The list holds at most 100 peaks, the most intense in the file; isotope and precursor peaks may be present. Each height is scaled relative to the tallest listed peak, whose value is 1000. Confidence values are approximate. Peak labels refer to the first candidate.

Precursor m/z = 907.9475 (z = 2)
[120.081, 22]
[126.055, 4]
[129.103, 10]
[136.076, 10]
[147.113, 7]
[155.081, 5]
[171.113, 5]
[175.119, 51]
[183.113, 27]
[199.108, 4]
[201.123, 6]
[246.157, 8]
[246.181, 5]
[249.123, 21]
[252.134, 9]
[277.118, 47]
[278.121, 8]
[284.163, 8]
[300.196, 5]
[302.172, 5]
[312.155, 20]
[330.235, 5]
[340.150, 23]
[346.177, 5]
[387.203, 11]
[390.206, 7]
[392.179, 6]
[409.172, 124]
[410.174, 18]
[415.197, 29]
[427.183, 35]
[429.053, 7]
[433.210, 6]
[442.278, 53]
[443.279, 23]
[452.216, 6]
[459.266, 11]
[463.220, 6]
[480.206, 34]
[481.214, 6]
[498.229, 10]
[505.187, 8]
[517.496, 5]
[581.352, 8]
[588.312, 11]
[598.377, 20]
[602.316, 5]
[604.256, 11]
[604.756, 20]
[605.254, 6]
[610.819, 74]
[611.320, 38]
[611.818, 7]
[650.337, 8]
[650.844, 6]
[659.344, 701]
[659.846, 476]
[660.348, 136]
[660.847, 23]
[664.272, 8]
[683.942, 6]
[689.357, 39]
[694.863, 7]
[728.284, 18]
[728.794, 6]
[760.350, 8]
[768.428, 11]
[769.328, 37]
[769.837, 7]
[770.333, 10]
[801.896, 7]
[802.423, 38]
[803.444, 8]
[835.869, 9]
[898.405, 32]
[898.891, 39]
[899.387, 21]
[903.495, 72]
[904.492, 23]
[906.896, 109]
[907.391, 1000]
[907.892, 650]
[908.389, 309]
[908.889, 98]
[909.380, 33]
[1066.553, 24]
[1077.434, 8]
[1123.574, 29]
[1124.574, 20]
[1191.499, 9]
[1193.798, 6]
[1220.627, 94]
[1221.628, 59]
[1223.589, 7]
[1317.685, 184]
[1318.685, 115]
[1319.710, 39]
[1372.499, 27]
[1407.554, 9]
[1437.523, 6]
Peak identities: 175.119 is y1 +R, 246.157 is y2 +A, 459.266 is y4 +NV, 588.312 is y5 +E, 689.357 is y6 +T, 903.495 is y8 +TL, 1066.553 is y9 +Y, 1123.574 is y10 +G, 1220.627 is y11 +P, 610.819 is y11^2+, 1317.685 is y12 +P, 659.344 is y12^2+, 694.863 is y13^2+ +A, 340.150 is b3 +(-17.03)-QDL, 427.183 is b4 +S, 650.337 is y12-H2O^2+, 409.172 is b4-H2O, 480.206 is b5-H2O, 312.155 is a3, 155.081 is int. PG, 171.113 is int. VA, 183.113 is int. LS-H2O, 201.123 is int. LS, 252.134 is int. PPG, 415.197 is int. PPGY, 136.076 is imm. Y, 410.174 is b4-H2O M+1, 481.214 is b5-H2O M+1, 611.320 is y11^2+ M+1, 611.818 is y11^2+ M+2, 650.844 is y12-H2O^2+ M+1, 659.846 is y12^2+ M+1, 660.348 is y12^2+ M+2, 660.847 is y12^2+ M+3, 904.492 is y8 M+1, 1124.574 is y10 M+1, 1221.628 is y11 M+1, 1318.685 is y12 M+1
Match: (-17.03)-QDLSAPPGYTLTENVAR [0.99]
Mods: cyclisation to pyroglutamate on the N-terminus
Theoretical neutral mass: 1813.8846 Da
Precursor mass error: -2.3 ppm
Species: Homo sapiens
Observed mass: 1813.880 Da
Stretches of unproven order: Q1-L3, T10-L11, N14-V15

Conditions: The sample is from Homo sapiens. Digest: trypsin. The fragments were produced by HCD.